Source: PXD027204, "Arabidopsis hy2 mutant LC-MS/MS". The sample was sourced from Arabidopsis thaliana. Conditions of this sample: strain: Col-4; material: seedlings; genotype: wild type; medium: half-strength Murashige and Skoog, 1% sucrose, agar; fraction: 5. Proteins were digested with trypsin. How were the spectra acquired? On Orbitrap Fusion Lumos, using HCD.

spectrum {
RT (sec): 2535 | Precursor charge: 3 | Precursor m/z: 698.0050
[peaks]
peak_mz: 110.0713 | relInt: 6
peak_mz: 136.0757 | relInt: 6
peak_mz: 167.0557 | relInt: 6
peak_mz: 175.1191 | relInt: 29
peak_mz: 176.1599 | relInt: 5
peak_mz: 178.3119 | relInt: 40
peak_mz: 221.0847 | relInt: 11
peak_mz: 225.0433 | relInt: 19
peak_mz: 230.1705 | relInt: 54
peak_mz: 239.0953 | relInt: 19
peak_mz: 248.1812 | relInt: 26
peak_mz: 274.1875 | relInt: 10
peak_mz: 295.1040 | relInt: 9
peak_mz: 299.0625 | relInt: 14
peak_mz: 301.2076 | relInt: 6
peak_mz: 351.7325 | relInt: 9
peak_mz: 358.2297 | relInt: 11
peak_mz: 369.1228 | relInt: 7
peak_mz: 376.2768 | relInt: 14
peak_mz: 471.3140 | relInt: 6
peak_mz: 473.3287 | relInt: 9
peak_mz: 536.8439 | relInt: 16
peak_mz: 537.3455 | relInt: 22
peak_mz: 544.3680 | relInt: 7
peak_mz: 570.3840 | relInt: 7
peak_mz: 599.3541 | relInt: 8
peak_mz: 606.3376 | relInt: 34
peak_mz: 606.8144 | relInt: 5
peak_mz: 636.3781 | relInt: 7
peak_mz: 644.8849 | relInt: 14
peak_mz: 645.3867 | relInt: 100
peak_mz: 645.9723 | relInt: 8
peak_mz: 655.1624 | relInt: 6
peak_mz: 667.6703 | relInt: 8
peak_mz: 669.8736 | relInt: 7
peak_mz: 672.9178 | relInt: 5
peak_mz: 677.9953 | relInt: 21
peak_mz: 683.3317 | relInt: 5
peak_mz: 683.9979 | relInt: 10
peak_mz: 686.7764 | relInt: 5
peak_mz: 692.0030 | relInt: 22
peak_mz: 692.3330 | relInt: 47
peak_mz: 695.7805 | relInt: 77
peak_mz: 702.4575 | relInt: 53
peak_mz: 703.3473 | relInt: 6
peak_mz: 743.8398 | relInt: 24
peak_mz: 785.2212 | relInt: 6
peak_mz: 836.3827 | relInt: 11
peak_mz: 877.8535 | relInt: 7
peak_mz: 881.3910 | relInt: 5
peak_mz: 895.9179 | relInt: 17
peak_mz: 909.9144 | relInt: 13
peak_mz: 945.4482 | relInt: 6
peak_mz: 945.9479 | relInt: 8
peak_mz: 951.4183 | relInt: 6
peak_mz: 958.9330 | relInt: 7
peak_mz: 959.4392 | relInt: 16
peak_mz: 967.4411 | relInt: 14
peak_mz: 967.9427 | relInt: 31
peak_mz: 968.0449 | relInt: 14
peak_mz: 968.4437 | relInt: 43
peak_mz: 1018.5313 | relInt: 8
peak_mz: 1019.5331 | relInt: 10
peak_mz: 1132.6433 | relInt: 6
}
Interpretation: (tmt)-K(tmt)DTC(cam)PEC(cam)DGAGFVR with a sodium ion in place of a proton (+21.982 Da); the site is not settled, probability 40%
Neutral mass: 2090.993 Da
Annotation:
175.1191: y1
230.1705: intact tag
274.1875: y2
351.7325: b2(2+)
606.3376: y6
686.7764: y12-18(2+)
692.0030: p-18(3+)
692.3330: p-17(3+)
695.7805: y12(2+)
702.4575: b2
703.3473: y7-18
743.8398: b8(2+)
836.3827: b11(2+)
881.3910: y8
909.9144: b12(2+)